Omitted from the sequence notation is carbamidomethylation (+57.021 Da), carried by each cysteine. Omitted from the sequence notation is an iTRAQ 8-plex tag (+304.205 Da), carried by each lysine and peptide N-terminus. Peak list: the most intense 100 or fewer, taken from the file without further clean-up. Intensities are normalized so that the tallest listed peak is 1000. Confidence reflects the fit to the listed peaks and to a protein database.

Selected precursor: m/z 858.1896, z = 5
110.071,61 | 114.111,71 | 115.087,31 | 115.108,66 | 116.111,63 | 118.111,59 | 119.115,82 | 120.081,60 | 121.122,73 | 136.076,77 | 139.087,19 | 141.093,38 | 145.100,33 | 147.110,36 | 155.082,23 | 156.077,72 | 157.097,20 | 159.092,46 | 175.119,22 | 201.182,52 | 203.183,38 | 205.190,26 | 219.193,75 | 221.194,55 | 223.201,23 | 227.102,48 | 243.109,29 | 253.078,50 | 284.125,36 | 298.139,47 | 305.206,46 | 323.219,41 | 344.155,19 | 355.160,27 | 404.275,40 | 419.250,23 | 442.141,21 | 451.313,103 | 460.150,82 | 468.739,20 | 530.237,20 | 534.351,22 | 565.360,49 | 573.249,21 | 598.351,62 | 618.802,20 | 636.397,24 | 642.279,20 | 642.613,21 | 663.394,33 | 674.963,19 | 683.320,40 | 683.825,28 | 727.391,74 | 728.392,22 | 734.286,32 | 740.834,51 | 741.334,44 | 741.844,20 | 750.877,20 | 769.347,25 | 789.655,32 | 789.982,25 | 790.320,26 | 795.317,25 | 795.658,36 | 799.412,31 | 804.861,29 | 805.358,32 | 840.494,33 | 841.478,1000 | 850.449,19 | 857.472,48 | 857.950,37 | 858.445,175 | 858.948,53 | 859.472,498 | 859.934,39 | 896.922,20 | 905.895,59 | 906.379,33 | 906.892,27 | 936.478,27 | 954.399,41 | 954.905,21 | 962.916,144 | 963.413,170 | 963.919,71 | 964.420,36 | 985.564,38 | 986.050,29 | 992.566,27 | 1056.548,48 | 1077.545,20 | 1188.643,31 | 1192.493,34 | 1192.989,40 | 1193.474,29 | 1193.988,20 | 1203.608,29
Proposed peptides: {"NWGHHWNENGASDNPCSDIYAGPEAFSEIEM[Oxidation]K": "90%"}
Calculated monoisotopic mass: 4285.9319 Da
Mass error: -4.7 ppm
Matched intensity: 21%
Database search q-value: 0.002
Order not shown by the fragments: W2-H4, W6-N7, N9-G22, P23-A25, S27-I29
Peak assignments: 110.071 (Imm-H) | 114.111 (tag reporter) | 115.108 (tag reporter) | 116.111 (tag reporter) | 118.111 (tag reporter) | 119.115 (tag reporter) | 121.122 (tag reporter) | 136.076 (Imm-Y) | 159.092 (Imm-W) | 419.250 (b1) | 451.313 (y1) | 468.739 (b5^2) | 534.351 (y2-CH4SO) | 598.351 (y2) | 618.802 (b7^2) | 663.394 (y3-CH4SO) | 683.320 (b8^2) | 683.825 (b8^2 isotope) | 727.391 (y3) | 728.392 (y3 isotope) | 750.877 (y10^2) | 799.412 (b4) | 936.478 (b5) | 1056.548 (y6) | 1203.608 (y7)

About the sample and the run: Species: Penaeus vannamei. Sample conditions: material: hepatopancreas; treatment: white spot syndrome virus infection; time: 12 h post infection. Proteolysis was carried out with trypsin. Acquired on Q Exactive HF.